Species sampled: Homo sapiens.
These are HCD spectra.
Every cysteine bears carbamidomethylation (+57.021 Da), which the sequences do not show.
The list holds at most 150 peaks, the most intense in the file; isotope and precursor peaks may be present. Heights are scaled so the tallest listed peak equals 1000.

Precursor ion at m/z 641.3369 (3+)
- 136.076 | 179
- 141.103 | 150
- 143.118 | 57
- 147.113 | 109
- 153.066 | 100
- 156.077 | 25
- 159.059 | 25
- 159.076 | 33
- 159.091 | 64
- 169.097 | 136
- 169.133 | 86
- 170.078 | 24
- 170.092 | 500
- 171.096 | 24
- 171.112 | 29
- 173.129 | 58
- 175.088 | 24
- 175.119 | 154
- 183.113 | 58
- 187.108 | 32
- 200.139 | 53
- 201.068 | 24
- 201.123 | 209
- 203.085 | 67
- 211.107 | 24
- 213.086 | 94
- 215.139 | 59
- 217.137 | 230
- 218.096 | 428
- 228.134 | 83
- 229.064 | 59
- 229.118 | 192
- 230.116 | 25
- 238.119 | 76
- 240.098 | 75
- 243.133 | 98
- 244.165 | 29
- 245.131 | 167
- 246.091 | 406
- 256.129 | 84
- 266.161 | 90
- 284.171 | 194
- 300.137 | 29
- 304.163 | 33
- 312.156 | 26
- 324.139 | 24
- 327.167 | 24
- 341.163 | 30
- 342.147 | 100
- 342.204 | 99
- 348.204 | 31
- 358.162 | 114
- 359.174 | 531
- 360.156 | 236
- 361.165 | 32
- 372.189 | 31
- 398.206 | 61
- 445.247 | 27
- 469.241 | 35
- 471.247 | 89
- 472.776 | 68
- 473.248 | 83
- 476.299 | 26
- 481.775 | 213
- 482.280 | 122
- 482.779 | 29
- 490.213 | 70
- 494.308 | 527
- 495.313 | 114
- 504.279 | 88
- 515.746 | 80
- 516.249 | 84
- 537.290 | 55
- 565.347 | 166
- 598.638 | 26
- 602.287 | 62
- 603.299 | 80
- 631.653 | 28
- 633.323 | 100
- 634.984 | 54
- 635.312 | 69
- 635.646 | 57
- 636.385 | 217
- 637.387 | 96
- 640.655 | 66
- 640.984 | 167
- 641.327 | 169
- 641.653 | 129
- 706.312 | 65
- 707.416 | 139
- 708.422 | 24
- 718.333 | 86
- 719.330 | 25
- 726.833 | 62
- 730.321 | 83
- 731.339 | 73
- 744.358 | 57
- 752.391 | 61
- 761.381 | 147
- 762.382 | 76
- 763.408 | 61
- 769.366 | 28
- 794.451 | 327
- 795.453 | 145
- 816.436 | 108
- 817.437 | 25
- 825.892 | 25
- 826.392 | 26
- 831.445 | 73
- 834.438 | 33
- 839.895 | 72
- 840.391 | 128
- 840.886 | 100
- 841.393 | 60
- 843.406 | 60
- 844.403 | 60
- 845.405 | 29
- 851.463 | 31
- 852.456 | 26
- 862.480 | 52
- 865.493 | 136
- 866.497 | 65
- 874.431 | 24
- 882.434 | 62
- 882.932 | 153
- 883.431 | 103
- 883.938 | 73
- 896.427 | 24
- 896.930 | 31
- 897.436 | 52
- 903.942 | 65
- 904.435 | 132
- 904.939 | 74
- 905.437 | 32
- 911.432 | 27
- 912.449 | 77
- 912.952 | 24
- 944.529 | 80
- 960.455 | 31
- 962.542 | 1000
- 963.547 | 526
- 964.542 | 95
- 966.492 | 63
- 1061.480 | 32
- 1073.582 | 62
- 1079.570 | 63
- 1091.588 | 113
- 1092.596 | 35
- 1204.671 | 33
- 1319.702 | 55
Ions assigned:
int. PA-CO 141.103
y1 147.113
int. AS 159.076
int. PA 169.097
int. LD-CO 201.123
int. LE-CO 215.139
int. ML-CO 217.137
a2 218.096
b2-NH3 229.064
int. LD 229.118
int. ASA 230.116
int. PAS-H2O 238.119
int. LE 243.133
int. ML 245.131
b2 246.091
int. PAS 256.129
y2-H2O 266.161
y2 284.171
int. PASA 327.167
b3-H2O 341.163
b3-NH3 342.147
int. LDL 342.204
int. PLH 348.204
int. DLE 358.162
b3 359.174
int. MLD 360.156
int. PASAA 398.206
int. PASAAA 469.241
int. LDLE 471.247
y10-H2O++ 472.776
y4-H2O 476.299
y10++ 481.775
y10++ 13C 482.280
y10++ 13C2 482.779
b4 490.213
y4 494.308
y4 13C 495.313
y11-H2O++ 537.290
y5 565.347
b5 603.299
y6 636.385
y6 13C 637.387
y7 707.416
y7 13C 708.422
b6 718.333
b6 13C 719.330
y8 794.451
y8 13C 795.453
y9 865.493
y9 13C 866.497
y10-H2O 944.529
b8 960.455
y10 962.542
y10 13C 963.547
y10 13C2 964.542
y11-H2O 1073.582
y11 1091.588
y11 13C 1092.596
y12 1204.671
y13 1319.702
Ranking:
1) NMLMLDLEPASAAAPLHK (prob. 0.99)
Chemical formula: C84H140N22O25S2
Calculated mass: 1920.9801 Da
Precursor error: +4.5 ppm
Share of listed intensity explained: 59%
Bonds covered: 15 of 17
From protein: Tensin-1 (TNS1, Q9HBL0)
Species: Homo sapiens